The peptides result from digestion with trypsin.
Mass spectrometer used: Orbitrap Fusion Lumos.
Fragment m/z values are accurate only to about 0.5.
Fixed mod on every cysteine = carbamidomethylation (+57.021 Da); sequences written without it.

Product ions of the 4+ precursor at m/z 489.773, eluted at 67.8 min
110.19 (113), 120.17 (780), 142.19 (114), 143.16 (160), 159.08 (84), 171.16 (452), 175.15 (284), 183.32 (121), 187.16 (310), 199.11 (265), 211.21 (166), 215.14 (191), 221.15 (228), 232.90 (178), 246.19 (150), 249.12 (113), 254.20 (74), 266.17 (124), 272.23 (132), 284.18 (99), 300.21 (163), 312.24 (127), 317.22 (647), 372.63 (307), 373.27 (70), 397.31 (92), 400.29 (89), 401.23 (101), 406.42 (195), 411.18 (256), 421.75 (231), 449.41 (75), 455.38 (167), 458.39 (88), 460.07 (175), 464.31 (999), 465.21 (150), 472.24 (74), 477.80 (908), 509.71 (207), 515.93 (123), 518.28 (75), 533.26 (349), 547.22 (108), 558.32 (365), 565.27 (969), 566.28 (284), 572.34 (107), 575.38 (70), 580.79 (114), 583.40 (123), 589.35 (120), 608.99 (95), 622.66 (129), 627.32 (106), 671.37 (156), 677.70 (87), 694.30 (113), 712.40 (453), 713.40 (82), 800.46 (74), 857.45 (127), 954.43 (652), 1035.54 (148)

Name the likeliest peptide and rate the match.
TPTGDAIHKPLIFTFAAR
How sure: 0.99
Competing matches: none

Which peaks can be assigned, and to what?
175.15 -> y1, 246.19 -> y2, 317.22 -> y3, 159.08 -> y3^2, 464.31 -> y4, 232.90 -> y4^2, 565.27 -> y5, 712.40 -> y6, 1035.54 -> y9, 518.28 -> y9^2, 800.46 -> y14^2, 199.11 -> b2, 300.21 -> b3, 472.24 -> b5, 397.31 -> b8^2, 171.16 -> a2, 272.23 -> a3, 110.19 -> immonium H, 120.17 -> immonium F, 465.21 -> y4 isotope, 713.40 -> y6 isotope